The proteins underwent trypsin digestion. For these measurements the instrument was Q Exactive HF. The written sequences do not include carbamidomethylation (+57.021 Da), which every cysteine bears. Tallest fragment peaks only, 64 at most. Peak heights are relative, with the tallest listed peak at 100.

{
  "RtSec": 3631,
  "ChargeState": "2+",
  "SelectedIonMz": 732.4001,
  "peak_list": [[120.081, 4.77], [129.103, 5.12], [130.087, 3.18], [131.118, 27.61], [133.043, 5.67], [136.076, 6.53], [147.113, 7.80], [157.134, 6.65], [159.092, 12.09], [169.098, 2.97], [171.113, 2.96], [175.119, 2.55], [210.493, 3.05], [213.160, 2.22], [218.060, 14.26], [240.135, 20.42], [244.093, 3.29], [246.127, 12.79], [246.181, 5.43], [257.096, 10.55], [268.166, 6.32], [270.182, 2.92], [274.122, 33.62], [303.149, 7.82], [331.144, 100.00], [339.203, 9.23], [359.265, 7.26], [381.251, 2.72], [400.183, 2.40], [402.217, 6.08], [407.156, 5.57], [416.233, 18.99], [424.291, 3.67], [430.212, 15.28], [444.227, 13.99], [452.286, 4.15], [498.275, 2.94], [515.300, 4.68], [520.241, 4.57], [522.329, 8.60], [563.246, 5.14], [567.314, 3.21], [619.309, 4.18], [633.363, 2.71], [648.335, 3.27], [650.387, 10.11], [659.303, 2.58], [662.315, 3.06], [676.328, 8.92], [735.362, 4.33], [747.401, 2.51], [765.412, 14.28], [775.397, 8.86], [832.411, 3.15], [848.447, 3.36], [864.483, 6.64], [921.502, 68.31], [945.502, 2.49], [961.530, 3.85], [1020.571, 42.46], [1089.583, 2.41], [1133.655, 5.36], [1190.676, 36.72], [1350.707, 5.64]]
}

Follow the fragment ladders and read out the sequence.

Precursor (2+) at m/z 732.4001: neutral mass 1462.786 Da.

Beginning at water plus a proton (19.018), read the y ions from the C-terminus:
y1 147.113: +128.095 = K
y2 246.181: +99.068 = V
y3 359.265: +113.084 = L/I
y4 522.329: +163.064 = Y
y5 650.387: +128.058 = Q
y6 765.412: +115.025 = D
y7 864.483: +99.071 = V
y8 921.502: +57.019 = G
y9 1020.571: +99.069 = V
y10 1133.655: +113.084 = L/I
y11 1190.676: +57.021 = G
y12 1350.707: +160.031 = C(+57.02)
Going from the last y ion to the whole peptide (MH+): 113.09 = L/I

b series, reading in from the N-terminus, initial value a proton (1.007):
b2 274.122: +273.115 = a gap, perhaps C(+57.02) + L/I, or S + W
b3 331.144: +57.022 = G
b4 444.227: +113.083 = L/I

The matching sequence is ICGLVGVDQYLVK, which has a calculated mass of 1462.785 Da. The steps do not tell L from I, so the letters chosen there are not shown by the ladders.

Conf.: confident, 99%
Annotated peaks: [(129.103, "y1-H2O"), (130.087, "y1-NH3"), (133.043, "C(cam) immonium"), (136.076, "Y immonium"), (147.113, "y1"), (171.113, "internal GL"), (213.160, "internal LV"), (218.060, "internal CG"), (244.093, "internal DQ"), (246.127, "a2"), (246.181, "y2"), (270.182, "internal GLV"), (274.122, "b2"), (303.149, "a3"), (331.144, "b3"), (359.265, "y3"), (400.183, "internal GVDQ"), (407.156, "internal DQY"), (416.233, "a4"), (430.212, "internal CGLV"), (444.227, "b4"), (520.241, "internal DQYL"), (522.329, "y4"), (633.363, "y5-NH3"), (650.387, "y5"), (747.401, "y6-H2O"), (765.412, "y6"), (864.483, "y7"), (921.502, "y8"), (1020.571, "y9"), (1133.655, "y10"), (1190.676, "y11"), (1350.707, "y12")]